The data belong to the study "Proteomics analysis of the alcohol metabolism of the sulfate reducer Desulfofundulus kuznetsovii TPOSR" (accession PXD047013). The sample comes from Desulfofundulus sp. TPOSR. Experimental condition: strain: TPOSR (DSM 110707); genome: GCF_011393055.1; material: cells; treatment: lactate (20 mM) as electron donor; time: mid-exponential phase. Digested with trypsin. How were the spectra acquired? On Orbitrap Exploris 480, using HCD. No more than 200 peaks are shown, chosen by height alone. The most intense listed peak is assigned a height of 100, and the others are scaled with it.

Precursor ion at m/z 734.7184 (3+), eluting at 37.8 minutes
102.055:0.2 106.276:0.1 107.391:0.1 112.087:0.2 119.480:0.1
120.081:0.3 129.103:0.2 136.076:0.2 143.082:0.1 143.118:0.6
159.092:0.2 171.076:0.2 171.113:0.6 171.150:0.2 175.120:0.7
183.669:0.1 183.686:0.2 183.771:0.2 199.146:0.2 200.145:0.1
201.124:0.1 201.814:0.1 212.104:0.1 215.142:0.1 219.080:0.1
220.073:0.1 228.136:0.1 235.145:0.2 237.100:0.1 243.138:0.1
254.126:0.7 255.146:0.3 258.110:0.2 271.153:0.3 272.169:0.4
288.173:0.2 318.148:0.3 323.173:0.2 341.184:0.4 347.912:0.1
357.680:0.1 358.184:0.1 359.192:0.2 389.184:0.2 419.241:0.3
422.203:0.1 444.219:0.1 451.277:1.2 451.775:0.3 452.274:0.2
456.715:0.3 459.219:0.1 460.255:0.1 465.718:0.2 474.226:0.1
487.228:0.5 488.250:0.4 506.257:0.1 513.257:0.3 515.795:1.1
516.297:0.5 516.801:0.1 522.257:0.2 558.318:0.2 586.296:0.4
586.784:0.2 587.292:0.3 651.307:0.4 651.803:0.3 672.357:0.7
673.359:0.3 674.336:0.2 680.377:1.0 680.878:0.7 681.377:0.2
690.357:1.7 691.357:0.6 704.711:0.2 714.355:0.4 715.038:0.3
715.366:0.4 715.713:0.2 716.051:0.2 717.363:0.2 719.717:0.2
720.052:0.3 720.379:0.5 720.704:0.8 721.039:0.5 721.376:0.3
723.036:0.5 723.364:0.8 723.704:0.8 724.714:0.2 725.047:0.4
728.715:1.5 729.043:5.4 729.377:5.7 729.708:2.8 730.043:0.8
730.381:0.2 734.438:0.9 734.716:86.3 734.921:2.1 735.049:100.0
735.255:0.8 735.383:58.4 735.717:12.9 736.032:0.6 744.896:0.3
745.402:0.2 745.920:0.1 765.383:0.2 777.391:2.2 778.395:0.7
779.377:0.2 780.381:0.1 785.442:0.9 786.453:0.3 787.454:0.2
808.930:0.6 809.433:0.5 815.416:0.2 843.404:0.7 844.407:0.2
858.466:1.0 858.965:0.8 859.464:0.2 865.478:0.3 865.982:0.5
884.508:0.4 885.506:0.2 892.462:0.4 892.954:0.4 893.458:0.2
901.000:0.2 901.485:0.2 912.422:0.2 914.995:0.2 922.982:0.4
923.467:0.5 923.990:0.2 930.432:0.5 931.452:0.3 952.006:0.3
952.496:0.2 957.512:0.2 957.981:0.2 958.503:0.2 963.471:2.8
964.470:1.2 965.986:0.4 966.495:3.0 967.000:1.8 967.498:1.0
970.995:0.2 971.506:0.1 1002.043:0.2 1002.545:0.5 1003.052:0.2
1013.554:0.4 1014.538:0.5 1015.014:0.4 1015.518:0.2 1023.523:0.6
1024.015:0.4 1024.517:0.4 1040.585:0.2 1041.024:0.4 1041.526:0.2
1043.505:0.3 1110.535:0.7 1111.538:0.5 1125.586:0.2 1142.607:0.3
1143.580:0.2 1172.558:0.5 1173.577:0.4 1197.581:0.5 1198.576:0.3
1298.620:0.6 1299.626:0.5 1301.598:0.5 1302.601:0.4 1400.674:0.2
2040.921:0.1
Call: NRSEVQESLEEVLNRFPR, confident, 99%
PTMs: none | Mass error: +6.6 ppm | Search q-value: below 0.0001 | From protein: Amino acid/amide ABC transporter ATP-binding protein 2, HAAT family (SAMN02745219_00933, A0A1M6DIN8) | Order not shown by the fragments: N1-R2, L13-N14
What each peak is: immonium E (102.06), immonium R-NH3 (112.09), immonium F (120.08), y1 (175.12), internal SL (201.12), internal VQ (228.14), b2-NH3 (254.13), y2-NH3 (255.15), internal QE (258.11), b2 (271.15), y2 (272.17), y4²⁺ (288.17), b6²⁺ (357.68), b6²⁺ isotope (358.18), y3 (419.24), b7²⁺ (422.20), y7²⁺ (451.28), y7²⁺ isotope (451.78), y7²⁺ 2nd isotope (452.27), b8-H2O²⁺ (456.72), b8²⁺ (465.72), b4 (487.23), b9-H2O²⁺ (513.26), y8²⁺ (515.80), y8²⁺ isotope (516.30), y8²⁺ 2nd isotope (516.80), b9²⁺ (522.26), y4-NH3 (558.32), b5 (586.30), b10²⁺ (586.78), b11²⁺ (651.31), b11²⁺ isotope (651.80), y5-NH3 (672.36), y5-NH3 isotope (673.36), y11²⁺ (680.38), y11²⁺ isotope (680.88), y11²⁺ 2nd isotope (681.38), b6 (714.36), parent-H2O³⁺ (728.72), parent-NH3³⁺ (729.04), parent-NH3³⁺ isotope (729.38), parent-NH3³⁺ 2nd isotope (729.71), parent-NH3³⁺ 3rd isotope (730.04), parent³⁺ (734.72), parent³⁺ isotope (735.05), parent³⁺ 2nd isotope (735.38), parent³⁺ 3rd isotope (735.72), y12²⁺ (744.90), y12²⁺ isotope (745.40), y6-NH3 (785.44), y13²⁺ (808.93), y13²⁺ isotope (809.43), b7 (843.40), b7 isotope (844.41), y14²⁺ (858.47), y14²⁺ isotope (858.97), y14²⁺ 2nd isotope (859.46), y7-NH3 (884.51), y7-NH3 isotope (885.51), b15²⁺ (892.46), b8-H2O (912.42), y15²⁺ (922.98), b8 (930.43), y16-NH3²⁺ (957.98), b16²⁺ (965.99), y16²⁺ (966.50), y16²⁺ isotope (967.00), y16²⁺ 2nd isotope (967.50), y8-NH3 (1013.55), a9 (1015.52), b9 (1043.51), y9-NH3 (1142.61), b10 (1172.56), b11 (1301.60), b11 isotope (1302.60), b12 (1400.67)